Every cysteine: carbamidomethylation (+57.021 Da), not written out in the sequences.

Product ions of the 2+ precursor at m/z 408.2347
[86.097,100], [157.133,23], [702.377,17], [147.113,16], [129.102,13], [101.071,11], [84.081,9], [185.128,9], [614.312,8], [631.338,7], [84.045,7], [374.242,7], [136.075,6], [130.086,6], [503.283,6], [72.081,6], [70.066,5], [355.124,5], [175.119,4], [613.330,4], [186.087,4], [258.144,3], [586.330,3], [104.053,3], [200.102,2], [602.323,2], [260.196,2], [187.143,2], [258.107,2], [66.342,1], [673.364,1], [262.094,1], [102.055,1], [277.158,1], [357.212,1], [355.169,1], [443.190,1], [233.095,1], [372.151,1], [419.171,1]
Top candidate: LAQENLK (prob. 0.99)
PTMs: none | Monoisotopic mass: 814.4549 Da | Precursor error: -0.0 ppm | Observed mass: 814.455 Da | Order not shown by the fragments: none
Peaks accounted for: y1 = 147.113; y2 = 260.196; y3 = 374.242; y4 = 503.283; y5 = 631.338; y6 = 702.377; b2 = 185.128; y1-H2O = 129.102; y1-NH3 = 130.086; y3-NH3 = 357.212; y5-H2O = 613.330; y5-NH3 = 614.312; a2 = 157.133; internal-AQ = 200.102; internal-QE = 258.107; internal-QEN = 372.151; internal-AQEN = 443.190; E-H2O immonium = 84.045; K-NH3 immonium = 84.081; L/I immonium = 86.097; Q immonium = 101.071; E immonium = 102.055

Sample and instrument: Peptides were produced with trypsin as the protease. Acquisition was done on Q Exactive Plus.